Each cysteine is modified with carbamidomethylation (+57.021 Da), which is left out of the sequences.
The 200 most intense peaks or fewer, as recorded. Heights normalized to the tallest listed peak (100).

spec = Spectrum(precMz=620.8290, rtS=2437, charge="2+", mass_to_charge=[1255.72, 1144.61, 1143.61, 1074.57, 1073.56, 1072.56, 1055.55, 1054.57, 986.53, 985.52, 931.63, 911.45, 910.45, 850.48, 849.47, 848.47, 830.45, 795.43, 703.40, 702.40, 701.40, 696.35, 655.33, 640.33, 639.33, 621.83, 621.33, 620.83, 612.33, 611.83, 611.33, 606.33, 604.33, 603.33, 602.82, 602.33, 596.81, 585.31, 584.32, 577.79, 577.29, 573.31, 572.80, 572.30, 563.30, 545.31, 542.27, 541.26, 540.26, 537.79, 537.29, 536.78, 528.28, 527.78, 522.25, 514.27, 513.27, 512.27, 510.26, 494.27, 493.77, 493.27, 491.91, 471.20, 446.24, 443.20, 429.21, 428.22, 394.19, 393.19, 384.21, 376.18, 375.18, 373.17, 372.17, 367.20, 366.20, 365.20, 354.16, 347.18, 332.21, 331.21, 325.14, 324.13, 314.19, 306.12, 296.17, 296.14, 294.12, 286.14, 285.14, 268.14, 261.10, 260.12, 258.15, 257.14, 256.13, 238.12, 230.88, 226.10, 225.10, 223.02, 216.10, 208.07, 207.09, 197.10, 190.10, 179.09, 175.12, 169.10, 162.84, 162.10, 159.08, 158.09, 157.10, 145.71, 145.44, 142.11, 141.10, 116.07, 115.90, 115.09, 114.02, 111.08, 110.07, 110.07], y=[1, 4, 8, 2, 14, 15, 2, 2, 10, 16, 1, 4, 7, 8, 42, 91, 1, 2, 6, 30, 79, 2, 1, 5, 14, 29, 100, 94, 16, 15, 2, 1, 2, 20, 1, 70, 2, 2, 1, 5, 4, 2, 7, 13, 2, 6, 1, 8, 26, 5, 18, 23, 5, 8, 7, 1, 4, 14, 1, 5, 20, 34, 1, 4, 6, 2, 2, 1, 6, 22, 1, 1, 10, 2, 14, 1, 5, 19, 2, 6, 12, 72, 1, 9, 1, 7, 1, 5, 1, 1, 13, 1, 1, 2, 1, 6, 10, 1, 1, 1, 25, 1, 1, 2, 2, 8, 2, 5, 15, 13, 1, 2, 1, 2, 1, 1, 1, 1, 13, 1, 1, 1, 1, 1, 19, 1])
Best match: PASHFVGVDGVR (confidence 99%)
Modified residues: none
Molecular formula: C55H85N17O16
Monoisotopic mass: 1239.6360 Da
Mass error: +6.0 ppm
Measured neutral mass: 1239.643 Da
Order not shown by the fragments: G10-V11
Peak assignments: 175.12 [y1 +R]; 331.21 [y3 +GV]; 446.24 [y4 +D]; 545.31 [y5 +V]; 602.33 [y6 +G]; 701.40 [y7 +V]; 848.47 [y8 +F]; 985.52 [y9 +H]; 493.27 [y9^2+]; 1072.56 [y10 +S]; 536.78 [y10^2+]; 572.30 [y11^2+ +A]; 169.10 [b2 +PA]; 256.13 [b3 +S]; 393.19 [b4 +H]; 540.26 [b5 +F]; 639.33 [b6 +V]; 696.35 [b7 +G]; 795.43 [b8 +V]; 910.45 [b9 +D]; 158.09 [y1-NH3]; 314.19 [y3-NH3]; 429.21 [y4-NH3]; 584.32 [y6-H2O]; 585.31 [y6-NH3]; 830.45 [y8-H2O]; 527.78 [y10-H2O^2+]; 563.30 [y11-H2O^2+]; 238.12 [b3-H2O]; 375.18 [b4-H2O]; 522.25 [b5-H2O]; 141.10 [a2]; 365.20 [a4]; 512.27 [a5]; 611.33 [a6]; 611.83 [parent-H2O^2+]; 620.83 [parent^2+]; 157.10 [int(VG)]; 159.08 [int(AS)]; 197.10 [int(SH-CO)]; 207.09 [int(SH-H2O)]; 225.10 [int(SH)]; 257.14 [int(HF-CO)]; 285.14 [int(HF)]; 296.14 [int(ASH)]; 354.16 [int(SHF-H2O)]; 372.17 [int(SHF)]; 384.21 [int(HFV)]; 110.07 [H immonium]; 111.08 [H immonium isotope]; 142.11 [a2 isotope]; 226.10 [int(SH) isotope]; 258.15 [int(HF-CO) isotope]; 286.14 [int(HF) isotope]; 332.21 [y3 isotope]; 366.20 [a4 isotope]; 367.20 [a4 2nd isotope]; 373.17 [int(SHF) isotope]; 394.19 [b4 isotope]; 493.77 [y9^2+ isotope]; 494.27 [y9^2+ 2nd isotope]; 513.27 [a5 isotope]; 514.27 [a5 2nd isotope]; 528.28 [y10-H2O^2+ isotope]; 537.29 [y10^2+ isotope]; 537.79 [y10^2+ 2nd isotope]; 541.26 [b5 isotope]; 572.80 [y11^2+ isotope]; 573.31 [y11^2+ 2nd isotope]; 603.33 [y6 isotope]; 604.33 [y6 2nd isotope]; 612.33 [parent-H2O^2+ isotope]; 621.33 [parent^2+ isotope]; 621.83 [parent^2+ 2nd isotope]; 640.33 [b6 isotope]; 702.40 [y7 isotope]; 703.40 [y7 2nd isotope]; 849.47 [y8 isotope]; 850.48 [y8 2nd isotope]; 911.45 [b9 isotope]; 986.53 [y9 isotope]; 1073.56 [y10 isotope]; 1074.57 [y10 2nd isotope]

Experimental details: The sample analysed here came from Homo sapiens. Method used for fragmentation: HCD.